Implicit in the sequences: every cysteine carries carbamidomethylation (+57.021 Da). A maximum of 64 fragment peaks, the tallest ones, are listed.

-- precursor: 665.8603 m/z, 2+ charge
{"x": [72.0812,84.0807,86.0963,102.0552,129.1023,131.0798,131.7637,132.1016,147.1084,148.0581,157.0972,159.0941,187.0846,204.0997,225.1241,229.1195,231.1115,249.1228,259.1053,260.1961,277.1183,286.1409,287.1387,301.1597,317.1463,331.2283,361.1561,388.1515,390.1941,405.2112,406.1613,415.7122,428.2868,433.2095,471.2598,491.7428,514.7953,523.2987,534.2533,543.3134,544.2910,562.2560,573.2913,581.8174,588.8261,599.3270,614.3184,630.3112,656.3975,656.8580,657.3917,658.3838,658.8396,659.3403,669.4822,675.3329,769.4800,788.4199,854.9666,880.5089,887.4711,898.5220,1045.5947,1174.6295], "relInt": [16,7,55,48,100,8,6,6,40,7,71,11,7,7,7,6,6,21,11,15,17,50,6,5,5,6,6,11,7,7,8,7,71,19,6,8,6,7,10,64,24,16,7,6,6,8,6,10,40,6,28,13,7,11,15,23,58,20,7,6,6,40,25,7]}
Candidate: GVEFELLDPALK (confidence 99%)
Formula: C62H99N13O19 | Theoretical neutral mass: 1329.7180 Da | Mass error: -9.0 ppm | Share of listed intensity explained: 73% | Bonds covered: 9 of 11 | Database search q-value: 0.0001 | Precursor neutral mass: 1329.706 Da | Order taken from the database: G1-V2, L11-K12
Peak annotations:
| m/z | ion |
|---|---|
| 129.1023 | a(2) |
| 428.2868 | y(4) |
| 157.0972 | b(2) |
| 543.3134 | y(5) |
| 769.4800 | y(7) |
| 86.0963 | immonium L/I |
| 286.1409 | b(3) |
| 102.0552 | immonium E |
| 656.3975 | y(6) |
| 898.5220 | y(8) |
| 1045.5947 | y(9) |
| 675.3329 | b(6) |
| 249.1228 | int(EF-CO) |
| 788.4199 | b(7) |
| 433.2095 | b(4) |
| 277.1183 | int(EF) |
| 562.2560 | b(5) |
| 72.0812 | immonium V |
| 260.1961 | y(2) |
| 259.1053 | int(EF-H2O) |
| 388.1515 | int(EFE-H2O) |
| 534.2533 | a(5) |
| 406.1613 | int(EFE) |
| 84.0807 | immonium K-NH3 |
| 1174.6295 | y(10) |
| 523.2987 | y(9)++ |
| 405.2112 | a(4) |
| 331.2283 | y(3) |
| 880.5089 | y(8)-H2O |
| 229.1195 | int(VE) |
| 656.8580 | precursor-H2O++ |

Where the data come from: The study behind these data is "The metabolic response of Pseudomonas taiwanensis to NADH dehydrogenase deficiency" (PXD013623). The sample originates from Pseudomonas taiwanensis. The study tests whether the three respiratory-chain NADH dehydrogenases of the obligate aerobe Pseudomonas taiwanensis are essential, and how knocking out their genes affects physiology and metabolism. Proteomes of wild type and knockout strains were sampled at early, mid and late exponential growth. Sample details: strain: VLB120; material: cells. Digestion was done with trypsin. Spectrometer: 6550 iFunnel Q-TOF LC/MS.